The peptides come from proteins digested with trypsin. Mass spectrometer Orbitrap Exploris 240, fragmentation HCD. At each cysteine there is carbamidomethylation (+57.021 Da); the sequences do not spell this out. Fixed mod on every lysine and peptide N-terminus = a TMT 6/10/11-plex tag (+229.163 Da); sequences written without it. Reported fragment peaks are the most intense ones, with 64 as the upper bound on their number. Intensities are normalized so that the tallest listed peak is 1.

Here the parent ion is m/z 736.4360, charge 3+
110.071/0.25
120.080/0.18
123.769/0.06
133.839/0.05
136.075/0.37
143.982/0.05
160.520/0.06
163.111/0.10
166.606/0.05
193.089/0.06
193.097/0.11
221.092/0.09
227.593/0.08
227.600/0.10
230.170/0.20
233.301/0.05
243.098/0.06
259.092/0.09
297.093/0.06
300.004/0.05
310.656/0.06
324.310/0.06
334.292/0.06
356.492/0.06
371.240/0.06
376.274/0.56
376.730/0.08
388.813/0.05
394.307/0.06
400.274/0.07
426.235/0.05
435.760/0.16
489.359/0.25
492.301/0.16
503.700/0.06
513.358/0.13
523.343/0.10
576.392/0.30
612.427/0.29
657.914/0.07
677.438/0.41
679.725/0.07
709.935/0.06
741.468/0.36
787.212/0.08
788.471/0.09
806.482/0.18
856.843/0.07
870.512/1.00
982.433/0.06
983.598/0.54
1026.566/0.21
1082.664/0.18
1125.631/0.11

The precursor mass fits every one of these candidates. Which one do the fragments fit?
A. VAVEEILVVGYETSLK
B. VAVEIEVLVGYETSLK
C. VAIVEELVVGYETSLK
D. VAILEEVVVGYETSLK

Option: C; peptide: VAIVEELVVGYETSLK. b and y ions with a match: 11 for A, 11 for B, 14 for C and 11 for D.

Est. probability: 99%
Labelled peaks: 870.512 -> b6 | 376.274 -> y1 | 983.598 -> b7 | 677.438 -> y4 | 136.075 -> imm Y | 741.468 -> b5 | 576.392 -> y3 | 612.427 -> b4 | 489.359 -> y2 | 1026.566 -> y7 | 230.170 -> tag ion | 1082.664 -> b8 | 806.482 -> y5 | 513.358 -> b3 | 1125.631 -> y8 | 193.097 -> GY-CO internal | 221.092 -> GY internal | 788.471 -> y5-H2O | 259.092 -> EE internal | 400.274 -> b2